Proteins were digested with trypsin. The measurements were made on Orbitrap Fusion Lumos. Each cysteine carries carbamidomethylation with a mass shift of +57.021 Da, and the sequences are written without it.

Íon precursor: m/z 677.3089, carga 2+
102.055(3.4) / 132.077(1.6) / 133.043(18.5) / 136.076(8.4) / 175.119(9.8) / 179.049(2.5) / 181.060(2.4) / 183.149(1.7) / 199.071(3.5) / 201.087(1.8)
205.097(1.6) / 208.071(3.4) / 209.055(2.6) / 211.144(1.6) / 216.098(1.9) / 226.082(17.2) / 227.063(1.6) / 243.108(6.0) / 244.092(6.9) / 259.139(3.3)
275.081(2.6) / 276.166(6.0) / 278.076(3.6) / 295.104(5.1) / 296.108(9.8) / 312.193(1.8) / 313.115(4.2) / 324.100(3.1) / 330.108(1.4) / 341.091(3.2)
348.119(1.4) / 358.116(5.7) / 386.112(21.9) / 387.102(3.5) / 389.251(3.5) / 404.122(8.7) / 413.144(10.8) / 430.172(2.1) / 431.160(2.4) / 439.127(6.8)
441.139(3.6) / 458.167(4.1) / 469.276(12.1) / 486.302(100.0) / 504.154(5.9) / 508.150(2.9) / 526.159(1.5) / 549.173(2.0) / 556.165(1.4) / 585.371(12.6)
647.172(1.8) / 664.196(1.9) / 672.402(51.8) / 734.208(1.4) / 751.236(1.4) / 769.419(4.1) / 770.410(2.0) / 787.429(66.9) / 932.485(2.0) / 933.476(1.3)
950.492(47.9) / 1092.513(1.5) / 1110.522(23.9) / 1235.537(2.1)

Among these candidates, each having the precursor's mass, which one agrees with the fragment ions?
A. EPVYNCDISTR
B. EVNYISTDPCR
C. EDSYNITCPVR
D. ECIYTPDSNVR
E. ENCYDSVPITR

Pick E, ENCYDSVPITR. b and y ions matched in the spectrum: 2 for A, 1 for B, 1 for C, 1 for D and 11 for E.

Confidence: very strong
Interpreted peaks: y1 175.119; y2 276.166; y3 389.251; y4 486.302; y5 585.371; y6 672.402; y7 787.429; y8 950.492; y9 1110.522; b2 244.092; b3 404.122; y2-NH3 259.139; y4-NH3 469.276; y7-H2O 769.419; y7-NH3 770.410; y8-H2O 932.485; y9-H2O 1092.513; b2-H2O 226.082; b2-NH3 227.063; b3-H2O 386.112; b4-H2O 549.173; b5-H2O 664.196; b6-H2O 751.236; a1 102.055; a2 216.098; internal PI-CO 183.149; internal PI 211.144; internal NC 275.081; internal CY-CO 296.108; internal PIT 312.193; internal CY 324.100; internal CYD 439.127; internal CYDS 526.159; imm C(cam) 133.043; imm Y 136.076